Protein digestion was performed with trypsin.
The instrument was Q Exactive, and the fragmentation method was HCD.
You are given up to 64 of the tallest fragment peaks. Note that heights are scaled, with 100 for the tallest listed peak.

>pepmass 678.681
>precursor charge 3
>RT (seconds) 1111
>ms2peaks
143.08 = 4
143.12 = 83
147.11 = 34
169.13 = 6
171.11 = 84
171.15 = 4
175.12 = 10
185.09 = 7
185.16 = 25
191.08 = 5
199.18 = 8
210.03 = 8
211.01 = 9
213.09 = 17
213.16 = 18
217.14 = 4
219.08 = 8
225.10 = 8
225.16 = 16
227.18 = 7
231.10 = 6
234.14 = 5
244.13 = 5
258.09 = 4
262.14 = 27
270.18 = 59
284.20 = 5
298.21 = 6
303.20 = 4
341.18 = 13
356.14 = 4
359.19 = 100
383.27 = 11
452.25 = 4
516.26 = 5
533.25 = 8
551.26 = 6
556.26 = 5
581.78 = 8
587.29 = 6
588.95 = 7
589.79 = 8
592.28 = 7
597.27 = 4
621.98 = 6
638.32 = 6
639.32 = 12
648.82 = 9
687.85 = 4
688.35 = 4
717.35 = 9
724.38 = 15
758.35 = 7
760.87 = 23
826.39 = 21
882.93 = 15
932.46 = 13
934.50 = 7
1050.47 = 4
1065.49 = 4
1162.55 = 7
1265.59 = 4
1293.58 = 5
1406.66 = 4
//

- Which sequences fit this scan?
  AVVLMSHLGRPDGNPMPDK, confident, 99%

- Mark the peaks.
  a2 at 143.12 | y1 at 147.11 | b2 at 171.11 | int(PD-CO) at 185.09 | int(VL-CO) at 185.16 | int(MS-CO) at 191.08 | int(PD) at 213.09 | int(VL) at 213.16 | int(MS) at 219.08 | int(SH) at 225.10 | y2-H2O at 244.13 | y2 at 262.14 | b3 at 270.18 | y3-H2O at 341.18 | int(MSH) at 356.14 | y3 at 359.19 | b4 at 383.27 | y5 at 587.29 | y16³⁺ at 588.95 | y11²⁺ at 592.28 | y17³⁺ at 621.98 | y12²⁺ at 648.82 | y13²⁺ at 717.35 | b14²⁺ at 724.38 | y7 at 758.35 | y14²⁺ at 760.87 | y15²⁺ at 826.39 | y16²⁺ at 882.93 | y17²⁺ at 932.46